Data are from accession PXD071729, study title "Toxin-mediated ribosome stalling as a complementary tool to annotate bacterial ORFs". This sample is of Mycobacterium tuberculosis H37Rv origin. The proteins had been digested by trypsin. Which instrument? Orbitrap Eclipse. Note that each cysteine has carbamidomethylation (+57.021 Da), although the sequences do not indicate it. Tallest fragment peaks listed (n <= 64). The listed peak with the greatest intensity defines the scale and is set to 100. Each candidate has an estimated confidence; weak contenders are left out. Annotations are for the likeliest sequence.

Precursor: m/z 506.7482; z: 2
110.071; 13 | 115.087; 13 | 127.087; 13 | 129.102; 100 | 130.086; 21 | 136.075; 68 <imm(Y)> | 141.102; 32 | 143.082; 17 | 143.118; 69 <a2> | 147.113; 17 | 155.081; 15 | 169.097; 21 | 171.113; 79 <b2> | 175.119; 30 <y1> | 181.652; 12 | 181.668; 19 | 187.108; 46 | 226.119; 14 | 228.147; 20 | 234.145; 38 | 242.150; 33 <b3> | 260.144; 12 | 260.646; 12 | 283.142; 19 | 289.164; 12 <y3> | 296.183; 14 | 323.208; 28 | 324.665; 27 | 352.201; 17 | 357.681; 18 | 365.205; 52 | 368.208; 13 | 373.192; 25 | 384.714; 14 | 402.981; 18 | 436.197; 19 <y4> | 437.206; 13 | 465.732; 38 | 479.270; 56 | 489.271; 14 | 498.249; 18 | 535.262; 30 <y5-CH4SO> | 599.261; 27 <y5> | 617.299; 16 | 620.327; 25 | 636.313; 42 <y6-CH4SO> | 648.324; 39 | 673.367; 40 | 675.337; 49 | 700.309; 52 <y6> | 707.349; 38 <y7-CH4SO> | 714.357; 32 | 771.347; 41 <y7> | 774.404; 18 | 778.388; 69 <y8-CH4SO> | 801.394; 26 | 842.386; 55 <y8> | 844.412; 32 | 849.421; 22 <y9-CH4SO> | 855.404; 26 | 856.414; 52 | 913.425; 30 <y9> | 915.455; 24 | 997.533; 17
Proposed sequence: VAAATYM(ox)GGR
Reliability: confident, 99%
Precursor error: +1.1 ppm | Bond coverage: 8 of 9 | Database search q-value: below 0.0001 | Protein match: Probable endopeptidase Rv2190c (Rv2190c, P9WHU3) | Residues: 106-115 | Organism: Mycobacterium tuberculosis | Observed mass: 1011.482 Da | Order not fixed by the main ion series: none